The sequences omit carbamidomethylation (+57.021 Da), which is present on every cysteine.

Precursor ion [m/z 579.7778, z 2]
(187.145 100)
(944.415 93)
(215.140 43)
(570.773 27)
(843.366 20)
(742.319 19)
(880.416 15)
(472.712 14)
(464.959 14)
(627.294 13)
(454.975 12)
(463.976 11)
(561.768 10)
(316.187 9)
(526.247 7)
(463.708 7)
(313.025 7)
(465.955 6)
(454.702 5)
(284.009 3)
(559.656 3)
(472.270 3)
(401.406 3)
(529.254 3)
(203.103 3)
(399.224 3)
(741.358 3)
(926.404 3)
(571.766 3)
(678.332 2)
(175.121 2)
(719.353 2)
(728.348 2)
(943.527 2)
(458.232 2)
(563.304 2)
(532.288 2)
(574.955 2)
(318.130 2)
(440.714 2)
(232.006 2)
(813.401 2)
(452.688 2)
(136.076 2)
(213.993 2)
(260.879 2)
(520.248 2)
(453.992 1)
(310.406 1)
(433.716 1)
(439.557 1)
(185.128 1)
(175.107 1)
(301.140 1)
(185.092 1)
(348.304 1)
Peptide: TITTDTGFM[Oxidation]R
Assignment confidence: 99%
Lower-ranked matches: nothing close
Formula: C48H79N13O18S | Matched intensity: 77% | Bonds covered: 7 of 9 | Protein match: Exosome complex component RRP4 (EXOSC2, Q13868) | Location: 32-41 | Protein's organism: Homo sapiens | Neutral mass: 1157.541 Da | Residues the ladder does not order: G7-M9
Fragment assignments: [(187.15, "a2+"), (944.42, "y8+"), (215.14, "b2+"), (570.77, "prec-H2O++"), (843.37, "y7+"), (742.32, "y6+"), (880.42, "y8-CH4SO+"), (472.71, "y8++"), (627.29, "y5+"), (316.19, "b3+"), (526.25, "y4+"), (463.71, "y8-H2O++"), (529.25, "y9++"), (203.10, "int TT"), (399.22, "b4-H2O+"), (926.40, "y8-H2O+"), (175.12, "y1+"), (318.13, "int TTD"), (440.71, "y8-CH4SO++"), (520.25, "y9-H2O++"), (175.11, "int TT-CO"), (185.09, "int TT-H2O")]

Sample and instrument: organism=Homo sapiens. Frag. method: HCD.